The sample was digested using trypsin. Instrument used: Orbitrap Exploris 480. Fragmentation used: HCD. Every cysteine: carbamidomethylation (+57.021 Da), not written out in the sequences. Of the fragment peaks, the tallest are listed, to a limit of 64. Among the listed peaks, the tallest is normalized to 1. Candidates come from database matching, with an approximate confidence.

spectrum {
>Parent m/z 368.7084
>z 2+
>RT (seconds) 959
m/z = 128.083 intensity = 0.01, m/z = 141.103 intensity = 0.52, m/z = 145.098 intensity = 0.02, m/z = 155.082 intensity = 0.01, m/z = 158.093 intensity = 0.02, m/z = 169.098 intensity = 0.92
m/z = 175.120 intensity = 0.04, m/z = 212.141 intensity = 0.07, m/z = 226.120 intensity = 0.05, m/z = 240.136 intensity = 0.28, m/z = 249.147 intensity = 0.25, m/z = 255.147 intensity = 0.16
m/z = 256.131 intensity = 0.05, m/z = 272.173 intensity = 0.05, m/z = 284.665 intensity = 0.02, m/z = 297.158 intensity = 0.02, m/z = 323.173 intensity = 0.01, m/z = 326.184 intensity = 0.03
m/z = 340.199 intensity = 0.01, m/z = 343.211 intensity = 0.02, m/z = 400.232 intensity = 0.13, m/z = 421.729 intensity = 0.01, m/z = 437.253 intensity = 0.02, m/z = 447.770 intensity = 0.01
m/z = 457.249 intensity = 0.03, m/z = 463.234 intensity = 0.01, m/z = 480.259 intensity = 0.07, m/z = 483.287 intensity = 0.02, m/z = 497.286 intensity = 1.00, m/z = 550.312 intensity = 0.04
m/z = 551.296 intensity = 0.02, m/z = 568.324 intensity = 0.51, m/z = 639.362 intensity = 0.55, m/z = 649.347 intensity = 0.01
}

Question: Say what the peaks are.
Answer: 175.12 (y1 +R) | 272.17 (y2 +P) | 343.21 (y3 +A) | 400.23 (y4 +G) | 497.29 (y5 +P) | 249.15 (y5^2) | 568.32 (y6 +A) | 284.67 (y6^2) | 639.36 (y7 +A) | 169.10 (b2 +PA) | 240.14 (b3 +A) | 158.09 (y1-NH3) | 255.15 (y2-NH3) | 326.18 (y3-NH3) | 480.26 (y5-NH3) | 551.30 (y6-NH3) | 141.10 (a2) | 212.14 (a3) | 155.08 (PG internal) | 226.12 (APG internal) | 297.16 (AAPG internal) | 323.17 (PGAP internal)

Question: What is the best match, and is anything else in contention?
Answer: PAAPGAPR (secure)

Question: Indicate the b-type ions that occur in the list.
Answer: b2 and b3.

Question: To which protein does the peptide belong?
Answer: Ras GTPase-activating protein-binding protein 2 (LOC113493164, A0A7E5VES6), residues 363 to 370.